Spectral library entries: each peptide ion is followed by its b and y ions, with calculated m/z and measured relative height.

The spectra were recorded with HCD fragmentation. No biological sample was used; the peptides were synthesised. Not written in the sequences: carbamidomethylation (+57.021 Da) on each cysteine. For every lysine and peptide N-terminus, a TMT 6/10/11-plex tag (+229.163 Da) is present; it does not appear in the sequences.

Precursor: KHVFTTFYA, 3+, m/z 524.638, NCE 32
253.118	357	y2
362.747	133	b2 2+
412.281	285	b3 2+
485.816	255	b4 2+
536.339	357	b5 2+
586.863	999	b6 2+
660.397	428	b7 2+
741.929	20	b8 2+

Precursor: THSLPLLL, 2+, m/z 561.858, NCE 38
132.102	40	y1
245.186	210	y2
331.218	80	b1
334.700	969	b4 2+
383.226	519	b5 2+
439.768	200	b6 2+
455.323	90	y4
468.277	180	b2
496.311	10	b7 2+
555.309	549	b3
668.393	999	b4
765.446	40	b5
878.530	120	b6

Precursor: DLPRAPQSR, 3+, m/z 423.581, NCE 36
175.119	290	y1
244.135	240	y4 2+
262.151	80	y2
279.653	20	y5 2+
345.197	759	b1
356.221	350	b4 2+
357.704	20	y6 2+
390.210	130	y3
391.740	160	b5 2+
406.230	200	y7 2+
440.266	40	b6 2+
458.281	669	b2
462.772	999	y8 2+
487.262	659	y4
504.295	180	b7 2+
547.811	140	b8 2+
558.299	460	y5

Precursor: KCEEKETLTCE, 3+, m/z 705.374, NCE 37
148.060	162	y1
294.218	189	b1 2+
308.091	999	y2
374.233	81	b2 2+
409.139	283	y3
438.754	256	b3 2+
503.276	243	b4 2+
587.428	162	b1
623.271	40	y5
681.905	189	b5 2+
746.426	553	b6 2+
796.950	823	b7 2+
853.492	486	b8 2+
876.501	81	b3
904.016	216	b9 2+
1005.544	135	b4
1109.571	67	y7

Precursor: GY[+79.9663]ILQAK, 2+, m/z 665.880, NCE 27
287.192	120	b1
376.276	869	y1
447.313	999	y2
530.221	180	b2
575.371	460	y3
643.305	220	b3
688.456	450	y4
756.389	400	b4
801.540	170	y5
884.448	619	b5
955.485	340	b6

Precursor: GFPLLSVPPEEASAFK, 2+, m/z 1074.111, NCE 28
287.192	30	b1
376.276	90	y1
434.260	320	b2
523.344	70	y2
531.313	20	b3
594.381	30	y3
602.824	80	y9 2+
644.397	110	b4
681.413	40	y4
752.450	50	y5
757.481	220	b5
844.513	260	b6
857.485	30	y14 2+
881.493	40	y6
931.019	20	y15 2+
943.581	769	b7
1010.536	10	y7
1040.634	10	b8
1107.588	60	y8
1204.641	999	y9
1266.729	10	b10
1303.710	60	y10
1390.742	120	y11
1395.772	10	b11
1503.826	30	y12
1713.962	60	y14

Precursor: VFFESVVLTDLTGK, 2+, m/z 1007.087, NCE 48
329.239	999	b1
376.276	140	y1
433.297	230	y2
476.307	589	b2
534.345	140	y3
623.375	260	b3
647.429	140	y4
752.418	440	b4
762.456	30	y5
839.450	400	b5
863.504	30	y6
938.518	110	b6
976.588	20	y7
1037.587	50	b7